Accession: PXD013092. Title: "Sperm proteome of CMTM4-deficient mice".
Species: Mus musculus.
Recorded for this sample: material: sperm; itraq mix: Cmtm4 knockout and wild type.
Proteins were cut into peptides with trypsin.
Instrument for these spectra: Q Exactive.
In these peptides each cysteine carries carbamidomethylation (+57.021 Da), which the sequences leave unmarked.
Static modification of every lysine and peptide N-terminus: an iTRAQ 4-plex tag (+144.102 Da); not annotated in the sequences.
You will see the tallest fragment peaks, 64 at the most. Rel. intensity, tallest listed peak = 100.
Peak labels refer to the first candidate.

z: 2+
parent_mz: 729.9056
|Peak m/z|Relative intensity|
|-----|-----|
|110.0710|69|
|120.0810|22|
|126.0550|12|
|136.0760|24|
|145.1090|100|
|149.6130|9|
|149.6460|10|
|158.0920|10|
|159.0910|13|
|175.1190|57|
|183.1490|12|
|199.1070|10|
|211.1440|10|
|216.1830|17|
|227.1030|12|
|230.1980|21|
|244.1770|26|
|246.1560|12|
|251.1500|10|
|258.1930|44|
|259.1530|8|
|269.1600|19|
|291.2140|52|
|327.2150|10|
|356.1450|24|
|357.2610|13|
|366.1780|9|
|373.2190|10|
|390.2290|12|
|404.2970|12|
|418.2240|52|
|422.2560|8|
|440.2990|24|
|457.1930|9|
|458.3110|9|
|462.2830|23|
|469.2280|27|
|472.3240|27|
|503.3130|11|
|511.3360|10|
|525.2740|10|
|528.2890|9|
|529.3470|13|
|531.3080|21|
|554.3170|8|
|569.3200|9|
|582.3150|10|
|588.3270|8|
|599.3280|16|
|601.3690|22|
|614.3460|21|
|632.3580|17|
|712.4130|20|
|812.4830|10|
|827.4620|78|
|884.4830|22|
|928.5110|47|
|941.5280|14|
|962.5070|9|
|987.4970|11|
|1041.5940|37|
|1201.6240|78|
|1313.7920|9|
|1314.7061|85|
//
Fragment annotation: 175.1190 y1 +R; 246.1560 y2 +A; 472.3240 y4 +LI; 601.3690 y5 +E; 827.4620 y7 +PE; 928.5110 y8 +T; 1041.5940 y9 +I; 1201.6240 y10 +C; 258.1930 b1 +L; 418.2240 b2 +C; 531.3080 b3 +I; 632.3580 b4 +T; 987.4970 b7 +PEE; 158.0920 y1-NH3; 614.3460 b4-H2O; 230.1980 a1; 390.2290 a2; 503.3130 a3; 199.1070 int. TP; 227.1030 int. PE; 356.1450 int. PEE; 457.1930 int. TPEE; 469.2280 int. PEEL; 582.3150 int. PEELI; 145.1090 tag ion
Best candidate: LCITPEELIAR
Confidence: 99%
Mods: only the fixed ones
Theoretical neutral mass: 1457.8034 Da
Matched intensity: 53%
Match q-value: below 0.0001
Protein match: Adenylate kinase 9 (Ak9, G3UYQ4)
Residues: 1608-1618
Organism: Mus musculus
Precursor neutral mass: 1457.797 Da
Order not fixed by the main ion series: P5-E6